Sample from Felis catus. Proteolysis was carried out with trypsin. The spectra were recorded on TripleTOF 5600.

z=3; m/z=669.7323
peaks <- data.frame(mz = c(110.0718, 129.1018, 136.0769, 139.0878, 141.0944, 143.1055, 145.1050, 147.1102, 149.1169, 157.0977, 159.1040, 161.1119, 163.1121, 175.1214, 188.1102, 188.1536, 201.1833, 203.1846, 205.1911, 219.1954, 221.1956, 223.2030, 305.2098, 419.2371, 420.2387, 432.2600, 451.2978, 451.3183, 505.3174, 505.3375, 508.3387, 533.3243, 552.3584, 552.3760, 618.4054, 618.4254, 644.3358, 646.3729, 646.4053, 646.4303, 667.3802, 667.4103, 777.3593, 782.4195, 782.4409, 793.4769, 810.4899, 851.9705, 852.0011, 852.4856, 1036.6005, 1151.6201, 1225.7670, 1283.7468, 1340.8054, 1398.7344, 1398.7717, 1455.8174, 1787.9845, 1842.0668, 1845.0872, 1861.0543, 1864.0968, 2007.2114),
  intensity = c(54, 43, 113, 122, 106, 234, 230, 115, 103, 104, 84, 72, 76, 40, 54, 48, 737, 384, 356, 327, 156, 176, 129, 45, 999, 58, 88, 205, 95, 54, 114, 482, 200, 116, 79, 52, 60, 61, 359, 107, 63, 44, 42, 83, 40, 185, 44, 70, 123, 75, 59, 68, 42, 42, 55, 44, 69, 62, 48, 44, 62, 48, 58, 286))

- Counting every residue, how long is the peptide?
  Residues: 9.

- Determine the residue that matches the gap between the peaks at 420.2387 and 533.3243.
  Spacing 113.0856 -> leucine or isoleucine (L/I), residue mass 113.0841.

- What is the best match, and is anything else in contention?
  (itraq8)-DLLFK(itraq8)DDTK(itraq8) [very high]

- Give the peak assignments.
  420.2387 -> b1, 533.3243 -> b2, 646.4053 -> b3, 451.3183 -> y1, 552.3584 -> y2, 793.4769 -> b4, 305.2098 -> intact tag, 782.4195 -> y4, 618.4054 -> a3, 667.3802 -> y3, 1455.8174 -> b7, 1340.8054 -> b6, 505.3375 -> a2, 1225.7670 -> b5